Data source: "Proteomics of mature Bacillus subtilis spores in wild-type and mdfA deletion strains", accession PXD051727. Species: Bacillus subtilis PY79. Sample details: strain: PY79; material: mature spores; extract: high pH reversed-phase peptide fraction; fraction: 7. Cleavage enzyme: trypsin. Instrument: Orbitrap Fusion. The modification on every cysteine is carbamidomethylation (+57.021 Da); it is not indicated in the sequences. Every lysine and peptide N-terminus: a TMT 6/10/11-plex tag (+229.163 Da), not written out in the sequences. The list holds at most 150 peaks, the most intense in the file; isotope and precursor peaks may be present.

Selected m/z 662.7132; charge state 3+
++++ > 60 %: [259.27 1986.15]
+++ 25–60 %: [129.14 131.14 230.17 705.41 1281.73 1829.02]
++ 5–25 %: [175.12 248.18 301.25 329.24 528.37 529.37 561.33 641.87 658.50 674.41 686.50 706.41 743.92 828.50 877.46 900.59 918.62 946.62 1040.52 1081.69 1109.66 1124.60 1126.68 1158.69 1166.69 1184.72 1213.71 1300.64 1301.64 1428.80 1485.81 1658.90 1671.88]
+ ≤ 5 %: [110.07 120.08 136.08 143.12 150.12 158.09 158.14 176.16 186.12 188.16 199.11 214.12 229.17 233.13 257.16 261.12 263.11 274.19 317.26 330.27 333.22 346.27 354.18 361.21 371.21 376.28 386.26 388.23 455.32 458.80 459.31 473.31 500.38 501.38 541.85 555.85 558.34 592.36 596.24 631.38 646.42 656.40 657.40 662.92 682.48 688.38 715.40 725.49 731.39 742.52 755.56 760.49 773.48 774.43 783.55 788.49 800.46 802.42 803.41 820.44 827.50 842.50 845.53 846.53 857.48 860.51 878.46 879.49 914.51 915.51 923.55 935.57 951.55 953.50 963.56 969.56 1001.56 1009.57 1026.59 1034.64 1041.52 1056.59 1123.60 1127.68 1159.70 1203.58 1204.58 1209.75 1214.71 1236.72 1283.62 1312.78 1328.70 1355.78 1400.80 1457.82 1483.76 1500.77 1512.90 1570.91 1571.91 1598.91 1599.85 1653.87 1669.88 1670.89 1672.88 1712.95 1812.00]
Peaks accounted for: 175.12 = y1 | 274.19 = y2 | 388.23 = y3 | 558.34 = y5 | 705.41 = y6 | 820.44 = y7 | 877.46 = y8 | 1040.52 = y9 | 1203.58 = y10 | 1300.64 = y11 | 329.24 = b1 | 686.50 = b2 | 783.55 = b3 | 946.62 = b4 | 1166.69 = b6 | 1281.73 = b7 | 1428.80 = b8 | 1598.91 = b10 | 1712.95 = b11 | 1812.00 = b12 | 158.09 = y1-NH3 | 257.16 = y2-NH3 | 371.21 = y3-NH3 | 688.38 = y6-NH3 | 803.41 = y7-NH3 | 1283.62 = y11-NH3 | 301.25 = a1 | 658.50 = a2 | 755.56 = a3 | 918.62 = a4 | 1400.80 = a8 | 1570.91 = a10 | 596.24 = internal PYYGN[+0.9840] | 120.08 = imm F | 136.08 = imm Y | 230.17 = cleaved tag | 129.14 = reporter ion | 131.14 = reporter ion | 706.41 = y6 isotope | 878.46 = y8 isotope | 1041.52 = y9 isotope | 1204.58 = y10 isotope | 1301.64 = y11 isotope | 1571.91 = a10 isotope
Candidate peptides:
* VKPYYGN[+0.9840]FGINVR, confident, 99%
Precursor error: +1.9 ppm
Explained intensity: 44%
Cleavages seen: 11 of 12
Species: Bacillus subtilis
Observed mass: 1985.118 Da